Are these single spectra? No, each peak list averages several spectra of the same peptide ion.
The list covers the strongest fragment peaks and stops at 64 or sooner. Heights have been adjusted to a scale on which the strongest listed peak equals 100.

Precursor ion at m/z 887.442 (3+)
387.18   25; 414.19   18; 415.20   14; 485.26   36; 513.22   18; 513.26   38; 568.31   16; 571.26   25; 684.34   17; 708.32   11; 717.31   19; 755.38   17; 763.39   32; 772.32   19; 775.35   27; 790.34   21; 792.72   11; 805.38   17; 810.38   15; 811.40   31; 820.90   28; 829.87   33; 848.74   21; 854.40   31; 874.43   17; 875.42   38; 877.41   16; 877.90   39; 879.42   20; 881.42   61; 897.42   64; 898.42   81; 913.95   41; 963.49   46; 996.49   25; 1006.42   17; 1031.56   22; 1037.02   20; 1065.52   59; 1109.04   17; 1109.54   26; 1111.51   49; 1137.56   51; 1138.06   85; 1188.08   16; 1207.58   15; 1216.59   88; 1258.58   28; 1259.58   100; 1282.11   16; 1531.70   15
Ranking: {"VEGTGSGFVWDSTGHIVTNYHVVAK": "90%"}
Modifications: none
Chemical formula: C120H178N32O37
Monoisotopic mass: 2659.3031 Da
Matched intensity: 44%
Bond coverage: 11 of 24
Order not shown by the fragments: S12-K25
Identified fragments:
ion	m/z
y14^2	763.39
y15^2	820.90
y16^2	913.95
y17^2	963.49
y18^2	1037.02
y19^2	1065.52
y20^2	1109.04
y21^2	1137.56
y22^2	1188.08
y23^2	1216.59
y23^3	811.40
y24^3	854.40
b4	387.18
y23-H2O^2	1207.58
b6-H2O	513.22
b8-H2O	717.31
p-H2O^3	881.42
y20^2+i	1109.54
y21^2+i	1138.06

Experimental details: The material is from Zea mays. The peptide ions were fragmented by CID.